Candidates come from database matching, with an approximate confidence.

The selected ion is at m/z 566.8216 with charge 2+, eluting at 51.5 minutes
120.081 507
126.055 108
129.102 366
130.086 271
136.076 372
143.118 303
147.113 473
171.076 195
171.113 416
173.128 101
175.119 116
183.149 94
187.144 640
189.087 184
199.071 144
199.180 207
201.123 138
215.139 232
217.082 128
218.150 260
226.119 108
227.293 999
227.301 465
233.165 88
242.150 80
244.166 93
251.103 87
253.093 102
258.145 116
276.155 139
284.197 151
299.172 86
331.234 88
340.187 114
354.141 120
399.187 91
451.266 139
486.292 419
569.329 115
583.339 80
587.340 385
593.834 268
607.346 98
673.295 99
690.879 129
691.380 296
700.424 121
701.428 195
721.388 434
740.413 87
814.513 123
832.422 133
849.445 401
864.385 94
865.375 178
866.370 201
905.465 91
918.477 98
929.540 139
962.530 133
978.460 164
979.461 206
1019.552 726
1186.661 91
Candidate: IGLQNFEIAK
Estimated confidence: confident
Modifications: none; Elemental formula: C52H85N13O15; Calculated mass: 1131.6288 Da; Precursor mass error: -0.1 ppm; Cleavages seen: 8 of 9; From protein: Collagen alpha-1(VI) chain (COL6A1, P12109); Location: 626-635; Precursor neutral mass: 1131.629 Da; Cleavage: one end was not made by the enzyme
Peak labels:
120.081 507 Imm-F
126.055 108 ?
129.102 366 y1-H2O
130.086 271 y1-NH3
136.076 372 ?
143.118 303 a2
147.113 473 y1
171.076 195 ?
171.113 416 b2
173.128 101 ?
175.119 116 ?
183.149 94 ?
187.144 640 ?
189.087 184 ?
199.071 144 ?
199.180 207 ?
201.123 138 y2-NH3
215.139 232 ?
217.082 128 ?
218.150 260 y2
226.119 108 ?
227.293 999 ?
227.301 465 ?
233.165 88 ?
242.150 80 ?
244.166 93 ?
251.103 87 ?
253.093 102 ?
258.145 116 ?
276.155 139 ?
284.197 151 b3
299.172 86 int. GLQ
331.234 88 y3
340.187 114 ?
354.141 120 ?
399.187 91 ?
451.266 139 ?
486.292 419 ?
569.329 115 ?
583.339 80 ?
587.340 385 ?
593.834 268 ?
607.346 98 y5
673.295 99 ?
690.879 129 ?
691.380 296 ?
700.424 121 ?
701.428 195 ?
721.388 434 y6
740.413 87 ?
814.513 123 ?
832.422 133 y7-NH3
849.445 401 y7
864.385 94 ?
865.375 178 ?
866.370 201 ?
905.465 91 ?
918.477 98 ?
929.540 139 ?
962.530 133 y8
978.460 164 ?
979.461 206 ?
1019.552 726 y9
1186.661 91 ?

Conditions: Origin (species): Homo sapiens. The enzyme used for digestion was trypsin. Which instrument and fragmentation? Orbitrap Exploris 480 and HCD.